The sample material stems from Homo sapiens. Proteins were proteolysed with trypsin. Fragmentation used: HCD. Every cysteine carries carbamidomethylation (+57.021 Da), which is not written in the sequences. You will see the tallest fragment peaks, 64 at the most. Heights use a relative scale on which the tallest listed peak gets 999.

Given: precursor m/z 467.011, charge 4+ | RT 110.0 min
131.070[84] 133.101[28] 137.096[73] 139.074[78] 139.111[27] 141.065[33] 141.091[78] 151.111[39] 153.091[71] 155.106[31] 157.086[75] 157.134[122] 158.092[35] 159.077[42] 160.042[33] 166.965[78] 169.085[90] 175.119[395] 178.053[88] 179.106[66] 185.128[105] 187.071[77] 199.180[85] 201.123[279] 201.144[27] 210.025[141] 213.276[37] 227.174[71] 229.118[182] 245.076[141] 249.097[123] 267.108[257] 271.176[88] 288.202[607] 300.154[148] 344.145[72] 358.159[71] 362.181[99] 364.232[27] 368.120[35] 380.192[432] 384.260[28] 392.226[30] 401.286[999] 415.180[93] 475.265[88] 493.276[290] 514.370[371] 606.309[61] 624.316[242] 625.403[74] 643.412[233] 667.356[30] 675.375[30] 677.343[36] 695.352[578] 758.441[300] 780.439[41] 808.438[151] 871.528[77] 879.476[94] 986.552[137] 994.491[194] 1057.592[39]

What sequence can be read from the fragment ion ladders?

The neutral mass is 1864.015 Da for the 4+ precursor at m/z 467.011.

y series (read from the C-terminus; start 19.018, water plus a proton):
y1 175.119: +156.101 = R
y2 288.202: +113.083 = L/I
y3 401.286: +113.084 = L/I
y4 514.370: +113.084 = L/I
y5 643.412: +129.042 = E
y6 758.441: +115.029 = D
y7 871.528: +113.087 = L/I
y8 986.552: +115.024 = D
y9 1057.592: +71.040 = A
From: last y ion; to: whole peptide (MH+); difference: 807.43 = an unassigned stretch

b-ion ladder, read starting at the N-terminus, from a single proton (1.007):
b2 267.108: +266.101 = maybe E + H; order not shown
b3 380.192: +113.084 = L/I
b4 493.276: +113.084 = L/I
b5 624.316: +131.040 = M
b6 695.352: +71.036 = A
b7 808.438: +113.086 = L/I
b8 879.476: +71.038 = A
b9 994.491: +115.015 = D

Sequence with mass gaps: (266.101 Da)LLMALADLDELLLR. Leu and Ile weigh the same, so both are written L.

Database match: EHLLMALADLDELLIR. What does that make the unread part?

The gap of 266.101 is EH, calculated 266.102.
Calculated mass 1864.013 Da; observed 1864.015 Da.

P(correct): 0.99
Identified fragments:
mz,ion
175.119,y1
288.202,y2
401.286,y3
201.144,y3^2
514.370,y4
643.412,y5
758.441,y6
871.528,y7
986.552,y8
1057.592,y9
267.108,b2
380.192,b3
493.276,b4
624.316,b5
695.352,b6
808.438,b7
879.476,b8
994.491,b9
158.092,y1-NH3
271.176,y2-NH3
384.260,y3-NH3
625.403,y5-H2O
249.097,b2-H2O
362.181,b3-H2O
475.265,b4-H2O
606.309,b5-H2O
677.343,b6-H2O
667.356,a6
780.439,a7
157.134,internal-AL-CO
159.077,internal-AD-CO
185.128,internal-AL
187.071,internal-AD
199.180,internal-LL-CO
201.123,internal-DL-CO
227.174,internal-LL
229.118,internal-DL
245.076,internal-DE
300.154,internal-LAD
344.145,internal-DLD
358.159,internal-LDE
364.232,internal-HLL
415.180,internal-ADLD